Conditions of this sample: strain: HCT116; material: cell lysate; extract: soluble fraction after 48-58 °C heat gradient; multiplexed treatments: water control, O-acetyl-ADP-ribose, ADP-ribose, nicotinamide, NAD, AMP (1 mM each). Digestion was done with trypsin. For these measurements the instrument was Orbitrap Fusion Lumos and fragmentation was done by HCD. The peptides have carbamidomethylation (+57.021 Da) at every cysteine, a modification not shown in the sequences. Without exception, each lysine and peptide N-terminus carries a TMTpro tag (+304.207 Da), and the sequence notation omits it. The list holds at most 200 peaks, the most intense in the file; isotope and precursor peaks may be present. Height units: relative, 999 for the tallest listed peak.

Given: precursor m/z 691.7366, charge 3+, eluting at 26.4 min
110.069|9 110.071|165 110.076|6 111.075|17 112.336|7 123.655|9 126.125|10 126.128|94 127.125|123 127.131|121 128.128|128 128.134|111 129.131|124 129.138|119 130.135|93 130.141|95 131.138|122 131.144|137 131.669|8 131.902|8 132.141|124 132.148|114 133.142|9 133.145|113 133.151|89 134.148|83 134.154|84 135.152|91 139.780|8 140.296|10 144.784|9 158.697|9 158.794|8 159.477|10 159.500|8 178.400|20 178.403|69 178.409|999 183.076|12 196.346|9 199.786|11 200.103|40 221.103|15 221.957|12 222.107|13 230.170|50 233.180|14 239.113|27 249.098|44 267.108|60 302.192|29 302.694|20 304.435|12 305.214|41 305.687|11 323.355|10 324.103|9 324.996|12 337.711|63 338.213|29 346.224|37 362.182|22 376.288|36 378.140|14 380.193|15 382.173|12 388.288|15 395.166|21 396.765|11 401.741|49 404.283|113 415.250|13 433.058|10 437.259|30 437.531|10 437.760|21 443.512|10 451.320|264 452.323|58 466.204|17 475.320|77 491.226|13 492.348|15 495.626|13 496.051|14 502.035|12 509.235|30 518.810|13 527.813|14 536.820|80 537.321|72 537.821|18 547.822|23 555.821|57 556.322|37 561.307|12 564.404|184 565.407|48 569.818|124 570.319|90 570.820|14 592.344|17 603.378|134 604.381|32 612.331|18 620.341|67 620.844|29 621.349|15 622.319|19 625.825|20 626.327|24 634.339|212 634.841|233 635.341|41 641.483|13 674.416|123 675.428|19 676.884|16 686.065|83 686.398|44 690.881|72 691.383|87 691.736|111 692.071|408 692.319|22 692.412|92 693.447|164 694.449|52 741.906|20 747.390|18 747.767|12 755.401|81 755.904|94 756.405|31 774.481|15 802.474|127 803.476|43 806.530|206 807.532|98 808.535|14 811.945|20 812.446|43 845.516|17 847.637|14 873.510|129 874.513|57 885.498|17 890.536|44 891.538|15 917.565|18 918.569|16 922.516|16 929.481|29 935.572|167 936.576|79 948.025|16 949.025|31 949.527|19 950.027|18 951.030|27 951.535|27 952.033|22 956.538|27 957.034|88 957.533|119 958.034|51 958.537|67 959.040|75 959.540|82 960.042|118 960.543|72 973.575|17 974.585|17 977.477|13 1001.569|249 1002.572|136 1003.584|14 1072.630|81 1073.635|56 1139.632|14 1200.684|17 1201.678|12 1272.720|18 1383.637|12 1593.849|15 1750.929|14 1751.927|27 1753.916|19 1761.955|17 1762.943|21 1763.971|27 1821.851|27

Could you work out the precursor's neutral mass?
2072.188 Da, where the mass equals 3 times (m/z − 1.00728).

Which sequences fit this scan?
* VAQAQAQHELEIK (0.99)

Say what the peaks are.
451.320: y1 | 564.404: y2 | 693.447: y3 | 806.530: y4 | 935.572: y5 | 1072.630: y6 | 536.820: y6^2 | 1200.684: y7 | 404.283: b1 | 475.320: b2 | 603.378: b3 | 674.416: b4 | 802.474: b5 | 873.510: b6 | 1001.569: b7 | 569.818: b8^2 | 634.339: b9^2 | 755.401: b11^2 | 811.945: b12^2 | 917.565: y5-H2O | 527.813: y6-H2O^2 | 561.307: b8-NH3^2 | 625.825: b9-NH3^2 | 376.288: a1 | 774.481: a5 | 845.516: a6 | 973.575: a7 | 686.065: p-NH3^3 | 691.736: p^3 | 200.103: internal-AQ | 239.113: internal-HE-CO | 249.098: internal-HE-H2O | 267.108: internal-HE | 362.182: internal-HEL-H2O | 380.193: internal-HEL | 395.166: internal-QHE | 466.204: internal-AQHE | 509.235: internal-HELE | 110.071: imm. H | 305.214: cleaved tag | 126.125: tag reporter | 126.128: tag reporter | 127.125: tag reporter | 127.131: tag reporter | 128.128: tag reporter | 128.134: tag reporter | 129.131: tag reporter | 129.138: tag reporter | 130.135: tag reporter | 130.141: tag reporter | 131.138: tag reporter | 131.144: tag reporter | 132.141: tag reporter | 132.148: tag reporter | 133.142: tag reporter | 133.145: tag reporter | 133.151: tag reporter | 134.148: tag reporter | 134.154: tag reporter | 135.152: tag reporter | 111.075: imm. H iso1 | 452.323: y1 iso1 | 537.321: y6^2 iso1 | 537.821: y6^2 iso2 | 565.407: y2 iso1 | 570.319: b8^2 iso1 | 570.820: b8^2 iso2 | 604.381: b3 iso1 | 626.327: b9-NH3^2 iso1 | 634.841: b9^2 iso1 | 635.341: b9^2 iso2 | 686.398: p-NH3^3 iso1 | 694.449: y3 iso1 | 755.904: b11^2 iso1 | 756.405: b11^2 iso2 | 803.476: b5 iso1 | 807.532: y4 iso1 | 808.535: y4 iso2 | 874.513: b6 iso1 | 918.569: y5-H2O iso1 | 936.576: y5 iso1 | 974.585: a7 iso1 | 1002.572: b7 iso1 | 1003.584: b7 iso2 | 1073.635: y6 iso1 | 1201.678: y7 iso1

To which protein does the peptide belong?
Centrosomal protein of 131 kDa (CEP131, Q9UPN4), residues 666 to 678.

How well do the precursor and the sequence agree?
Referenced to the computed m/z of 691.7365, the error is +0.2 ppm.

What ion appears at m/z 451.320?
m/z 451.320 is identified as y1, representing the last residue (K), charge 1+.

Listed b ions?
b1, b2, b3, b4, b5, b6, b7, b8, b9, b11 and b12.